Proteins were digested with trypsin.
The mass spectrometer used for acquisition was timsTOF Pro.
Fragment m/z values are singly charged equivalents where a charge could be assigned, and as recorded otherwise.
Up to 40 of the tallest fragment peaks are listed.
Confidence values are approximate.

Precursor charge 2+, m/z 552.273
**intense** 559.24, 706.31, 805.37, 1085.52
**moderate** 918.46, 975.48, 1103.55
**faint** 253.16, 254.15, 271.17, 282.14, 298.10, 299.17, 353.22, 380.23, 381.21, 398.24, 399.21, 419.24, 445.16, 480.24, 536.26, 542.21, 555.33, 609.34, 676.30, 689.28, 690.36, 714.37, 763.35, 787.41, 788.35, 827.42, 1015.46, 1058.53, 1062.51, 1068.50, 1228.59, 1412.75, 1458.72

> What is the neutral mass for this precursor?
Mass (neutral) 1102.531 Da, computed as (m/z − 1.00728) × 2.

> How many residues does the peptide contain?
Number of residues: 9.

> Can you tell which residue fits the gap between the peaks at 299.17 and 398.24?
Observed 99.07, residue mass 99.07, matched to valine (V).

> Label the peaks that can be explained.
  399.21 y(3) +HSR
  559.24 y(4) +C[Carbamidomethyl]
  706.31 y(5) +F
  805.37 y(6) +V
  918.46 y(7) +I
  975.48 y(8) +G
  299.17 b(3) +QGI
  398.24 b(4) +V
  542.21 y(4)-NH3
  689.28 y(5)-NH3
  788.35 y(6)-NH3
  282.14 b(3)-NH3
  380.23 b(4)-H2O
  381.21 b(4)-NH3
  271.17 a(3)
  298.10 internal-C[Carbamidomethyl]H
  445.16 internal-FC[Carbamidomethyl]H

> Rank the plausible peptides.
QGIVFC[Carbamidomethyl]HSR [0.99]

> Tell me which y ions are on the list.
y3, y4, y5, y6, y7 and y8.

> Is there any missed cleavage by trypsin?
No site was missed.

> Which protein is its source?
Cyclin-dependent kinase 1 (Cdk1, P11440), residues 114 to 122 (other genes whose proteins hold it: 1).